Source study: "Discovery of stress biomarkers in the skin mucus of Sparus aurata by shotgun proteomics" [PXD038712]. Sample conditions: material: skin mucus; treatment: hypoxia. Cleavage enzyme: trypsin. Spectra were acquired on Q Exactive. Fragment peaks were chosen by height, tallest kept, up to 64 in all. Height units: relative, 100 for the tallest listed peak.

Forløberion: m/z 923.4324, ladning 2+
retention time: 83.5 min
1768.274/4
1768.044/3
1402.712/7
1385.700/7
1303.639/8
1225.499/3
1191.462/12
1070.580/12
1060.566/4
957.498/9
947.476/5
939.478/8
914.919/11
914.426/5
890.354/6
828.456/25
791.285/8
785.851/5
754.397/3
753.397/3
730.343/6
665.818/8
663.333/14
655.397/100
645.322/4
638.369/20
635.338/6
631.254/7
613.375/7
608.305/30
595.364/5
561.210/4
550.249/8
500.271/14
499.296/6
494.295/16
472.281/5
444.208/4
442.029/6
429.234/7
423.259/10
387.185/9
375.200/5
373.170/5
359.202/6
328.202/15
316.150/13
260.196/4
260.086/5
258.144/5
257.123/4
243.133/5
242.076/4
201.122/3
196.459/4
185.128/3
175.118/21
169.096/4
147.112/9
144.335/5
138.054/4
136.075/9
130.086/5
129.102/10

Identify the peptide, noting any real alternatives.
SGLEEDC[Carbamidomethyl]VWDPNRIR
Match confidence: 99%

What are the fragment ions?
175.118 y1
243.133 int LE
258.144 b3
387.185 b4
561.210 int DC[Carbamidomethyl]VW
608.305 y9^2
631.254 b6
638.369 y5-NH3
655.397 y5
665.818 y10^2
730.343 y11^2
753.397 y6-NH3
785.851 y12-H2O^2
791.285 b7
890.354 b8
914.426 precursor-H2O^2
914.919 precursor-NH3^2
939.478 y7-NH3
1191.462 b10

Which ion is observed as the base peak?
At m/z 655.397: y5, corresponding to the last 5 residues (PNRIR), charge 1+.

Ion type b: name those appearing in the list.
b3, b4, b6, b7, b8 and b10.

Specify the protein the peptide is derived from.
Grass carp reovirus (GCRV)-induced gene 2i (A0A671XFE0), residues 117 to 131; number of other genes with the same peptide: 1.

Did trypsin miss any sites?
1 altogether: after R13.